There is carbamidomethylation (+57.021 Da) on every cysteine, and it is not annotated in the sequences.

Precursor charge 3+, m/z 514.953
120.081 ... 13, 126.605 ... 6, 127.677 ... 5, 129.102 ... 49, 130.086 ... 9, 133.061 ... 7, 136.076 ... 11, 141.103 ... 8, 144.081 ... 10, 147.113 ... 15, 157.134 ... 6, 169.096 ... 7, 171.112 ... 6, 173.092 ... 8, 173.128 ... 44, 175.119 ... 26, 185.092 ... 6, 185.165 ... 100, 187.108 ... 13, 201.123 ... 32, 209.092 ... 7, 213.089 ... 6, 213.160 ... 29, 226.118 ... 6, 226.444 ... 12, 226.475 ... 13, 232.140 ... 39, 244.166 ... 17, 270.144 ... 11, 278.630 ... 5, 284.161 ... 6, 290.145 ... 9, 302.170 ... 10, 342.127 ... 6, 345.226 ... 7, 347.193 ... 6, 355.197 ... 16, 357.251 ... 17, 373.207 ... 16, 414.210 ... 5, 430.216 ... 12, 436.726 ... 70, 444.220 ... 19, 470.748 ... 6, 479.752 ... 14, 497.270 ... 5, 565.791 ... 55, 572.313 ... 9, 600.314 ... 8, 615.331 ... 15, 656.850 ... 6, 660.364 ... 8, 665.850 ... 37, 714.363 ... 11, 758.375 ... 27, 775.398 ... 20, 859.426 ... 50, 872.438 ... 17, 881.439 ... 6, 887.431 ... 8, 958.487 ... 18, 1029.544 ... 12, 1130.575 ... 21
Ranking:
1. LVTVTAVTGEKPDGR, probability 0.99
Mods: none | Monoisotopic mass: 1541.8413 Da | Explained intensity: 60% | Bonds covered: 11 of 14 | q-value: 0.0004 | Measured neutral mass: 1541.837 Da
Explained peaks:
120.081 ... 13 "unknown", 126.605 ... 6 "unknown", 127.677 ... 5 "unknown", 129.102 ... 49 "unknown", 130.086 ... 9 "unknown", 133.061 ... 7 "unknown", 136.076 ... 11 "unknown", 141.103 ... 8 "unknown", 144.081 ... 10 "unknown", 147.113 ... 15 "unknown", 157.134 ... 6 "unknown", 169.096 ... 7 "unknown", 171.112 ... 6 "int AV", 173.092 ... 8 "int TA", 173.128 ... 44 "int VT-CO", 175.119 ... 26 "y(1)", 185.092 ... 6 "int PD-CO", 185.165 ... 100 "a(2)", 187.108 ... 13 "unknown", 201.123 ... 32 "int VT", 209.092 ... 7 "unknown", 213.089 ... 6 "int PD", 213.160 ... 29 "b(2)", 226.118 ... 6 "unknown", 226.444 ... 12 "unknown", 226.475 ... 13 "unknown", 232.140 ... 39 "y(2)", 244.166 ... 17 "unknown", 270.144 ... 11 "unknown", 278.630 ... 5 "unknown", 284.161 ... 6 "int TVT-H2O", 290.145 ... 9 "unknown", 302.170 ... 10 "int TVT", 342.127 ... 6 "unknown", 345.226 ... 7 "unknown", 347.193 ... 6 "unknown", 355.197 ... 16 "int EKP", 357.251 ... 17 "unknown", 373.207 ... 16 "int TVTA", 414.210 ... 5 "unknown", 430.216 ... 12 "y(8)(2+)", 436.726 ... 70 "unknown", 444.220 ... 19 "y(4)", 470.748 ... 6 "y(9)-H2O(2+)", 479.752 ... 14 "y(9)(2+)", 497.270 ... 5 "unknown", 565.791 ... 55 "y(11)(2+)", 572.313 ... 9 "y(5)", 600.314 ... 8 "unknown", 615.331 ... 15 "y(12)(2+)", 656.850 ... 6 "y(13)-H2O(2+)", 660.364 ... 8 "unknown", 665.850 ... 37 "y(13)(2+)", 714.363 ... 11 "unknown", 758.375 ... 27 "y(7)", 775.398 ... 20 "unknown", 859.426 ... 50 "y(8)", 872.438 ... 17 "unknown", 881.439 ... 6 "unknown", 887.431 ... 8 "unknown", 958.487 ... 18 "y(9)", 1029.544 ... 12 "y(10)", 1130.575 ... 21 "y(11)"

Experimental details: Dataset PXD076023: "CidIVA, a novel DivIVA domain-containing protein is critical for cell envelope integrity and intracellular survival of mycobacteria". Proteolysis: trypsin. Spectra were recorded on orbitrap using HCD fragmentation.